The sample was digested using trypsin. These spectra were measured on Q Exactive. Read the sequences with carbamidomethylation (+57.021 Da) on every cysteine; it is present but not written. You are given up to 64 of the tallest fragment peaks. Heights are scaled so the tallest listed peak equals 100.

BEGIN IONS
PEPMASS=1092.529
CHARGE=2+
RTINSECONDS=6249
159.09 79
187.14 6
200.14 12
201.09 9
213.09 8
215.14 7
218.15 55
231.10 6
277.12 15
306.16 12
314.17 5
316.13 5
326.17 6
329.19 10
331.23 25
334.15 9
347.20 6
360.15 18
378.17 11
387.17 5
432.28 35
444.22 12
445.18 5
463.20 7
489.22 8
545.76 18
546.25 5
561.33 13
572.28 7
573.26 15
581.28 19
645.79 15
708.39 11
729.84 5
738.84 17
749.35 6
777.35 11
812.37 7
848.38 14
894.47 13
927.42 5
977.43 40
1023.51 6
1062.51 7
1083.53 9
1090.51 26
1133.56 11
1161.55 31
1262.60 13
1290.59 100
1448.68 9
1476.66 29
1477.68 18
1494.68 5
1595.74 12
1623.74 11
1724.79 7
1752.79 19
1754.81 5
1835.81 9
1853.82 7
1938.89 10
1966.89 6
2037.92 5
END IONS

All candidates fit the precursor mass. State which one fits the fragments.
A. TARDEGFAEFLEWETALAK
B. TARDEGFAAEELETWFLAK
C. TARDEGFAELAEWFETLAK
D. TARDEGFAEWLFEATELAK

C

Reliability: 99%
Assigned peaks:
imm(W): 159.09
int. TL-CO: 187.14
y2-H2O: 200.14
int. AE: 201.09
int. ET-H2O: 213.09
int. TL: 215.14
y2: 218.15
int. ET: 231.10
int. FE: 277.12
int. WF-CO: 306.16
int. AEL: 314.17
int. EW: 316.13
b3: 329.19
y3: 331.23
int. WF: 334.15
int. FET-H2O: 360.15
int. FET: 378.17
int. AEW: 387.17
y4: 432.28
b4: 444.22
int. EWF-H2O: 445.18
int. EWF: 463.20
b9^2: 489.22
b10^2: 545.76
y5: 561.33
b11-H2O^2: 572.28
b5: 573.26
b11^2: 581.28
b12^2: 645.79
y6: 708.39
b13-H2O^2: 729.84
b13^2: 738.84
a7: 749.35
b7: 777.35
b14^2: 812.37
b8: 848.38
y7: 894.47
b16^2: 927.42
b9: 977.43
y8: 1023.51
parent-H2O^2: 1083.53
b10: 1090.51
a11: 1133.56
b11: 1161.55
a12: 1262.60
b12: 1290.59
a13: 1448.68
b13: 1476.66
a14: 1595.74
b14: 1623.74
a15: 1724.79
b15: 1752.79
b16-H2O: 1835.81
b16: 1853.82